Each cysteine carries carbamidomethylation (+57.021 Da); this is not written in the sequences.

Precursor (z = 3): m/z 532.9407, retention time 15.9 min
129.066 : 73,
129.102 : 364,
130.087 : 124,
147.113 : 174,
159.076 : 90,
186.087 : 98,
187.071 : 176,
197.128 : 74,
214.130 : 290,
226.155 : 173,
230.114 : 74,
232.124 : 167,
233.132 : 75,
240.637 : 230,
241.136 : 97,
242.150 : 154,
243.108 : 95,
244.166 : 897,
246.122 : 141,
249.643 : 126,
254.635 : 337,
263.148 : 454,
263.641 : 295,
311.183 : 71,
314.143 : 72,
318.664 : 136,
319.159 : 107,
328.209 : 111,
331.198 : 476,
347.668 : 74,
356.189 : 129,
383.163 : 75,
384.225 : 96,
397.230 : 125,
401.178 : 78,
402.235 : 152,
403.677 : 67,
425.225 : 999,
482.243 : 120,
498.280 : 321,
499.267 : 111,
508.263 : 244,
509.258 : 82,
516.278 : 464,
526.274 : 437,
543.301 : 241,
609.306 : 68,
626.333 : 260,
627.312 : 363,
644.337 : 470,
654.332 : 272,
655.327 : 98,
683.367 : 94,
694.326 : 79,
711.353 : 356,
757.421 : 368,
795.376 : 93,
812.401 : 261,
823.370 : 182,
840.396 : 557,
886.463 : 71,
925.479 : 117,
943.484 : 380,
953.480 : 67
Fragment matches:
129.102: y1-18
130.087: y1-17
147.113: y1
159.076: AS internal
186.087: QG internal
187.071: GE internal
214.130: b2
226.155: y2-18
230.114: TQ internal
242.150: LQ internal
243.108: QN internal
244.166: y2
254.635: b5-18^2
263.641: b5^2
311.183: b3
318.664: b6-18^2
319.159: b6-17^2
331.198: y3
347.668: b7-17^2
384.225: y4-18
397.230: a4
401.178: NTQG internal
402.235: y4
425.225: b4
498.280: a5
508.263: b5-18
516.278: y5
526.274: b5
626.333: a6
627.312: y6-17
644.337: y6
654.332: b6
694.326: b7-17
711.353: b7
757.421: y7
812.401: a8
823.370: b8-17
840.396: b8
886.463: y8
925.479: y9-18
943.484: y9
953.480: b9
Peptide matches:
1. RGPNTQGELQNASPK: 0.99
Modifications: none
Elemental formula: C65H109N23O24
Mass error: -0.8 ppm
Share of listed intensity explained: 80%
Precursor neutral mass: 1595.800 Da
Order not shown by the fragments: R1-G2

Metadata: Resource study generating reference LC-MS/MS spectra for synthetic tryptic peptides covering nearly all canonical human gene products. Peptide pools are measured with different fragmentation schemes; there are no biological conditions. MS/MS fragmentation: HCD. The peptides are synthetic standards.